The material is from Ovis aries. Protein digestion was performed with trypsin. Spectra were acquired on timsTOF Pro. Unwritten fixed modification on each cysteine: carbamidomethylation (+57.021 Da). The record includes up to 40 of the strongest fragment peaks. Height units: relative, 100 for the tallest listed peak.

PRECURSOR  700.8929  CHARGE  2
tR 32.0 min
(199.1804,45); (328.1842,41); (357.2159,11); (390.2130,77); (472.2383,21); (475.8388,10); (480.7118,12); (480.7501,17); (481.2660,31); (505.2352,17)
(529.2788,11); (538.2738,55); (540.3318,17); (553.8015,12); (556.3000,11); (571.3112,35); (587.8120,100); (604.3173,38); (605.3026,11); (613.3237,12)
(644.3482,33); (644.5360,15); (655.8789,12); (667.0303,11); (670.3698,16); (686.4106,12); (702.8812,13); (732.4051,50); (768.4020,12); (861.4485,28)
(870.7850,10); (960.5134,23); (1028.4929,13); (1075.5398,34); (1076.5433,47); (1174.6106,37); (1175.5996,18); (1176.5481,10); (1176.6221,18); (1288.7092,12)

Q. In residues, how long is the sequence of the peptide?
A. A total of 12 residues.

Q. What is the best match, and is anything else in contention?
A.
1) ILVDVEKVDWGK | firm

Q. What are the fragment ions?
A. y10 2+ = 587.8120, y3 = 390.2130, y9 2+ = 538.2738, y6 = 732.4051, a2 = 199.1804, internal LVD = 328.1842, y5 = 604.3173, y10 = 1174.6106, y9 = 1075.5398, y11 2+ = 644.3482, y7 = 861.4485, y8 = 960.5134, internal DVEK = 472.2383, b5 = 540.3318, y4 = 505.2352, internal VEK = 357.2159, y9-H2O 2+ = 529.2788

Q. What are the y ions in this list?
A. y3, y4, y5, y6, y7, y8, y9, y10 and y11.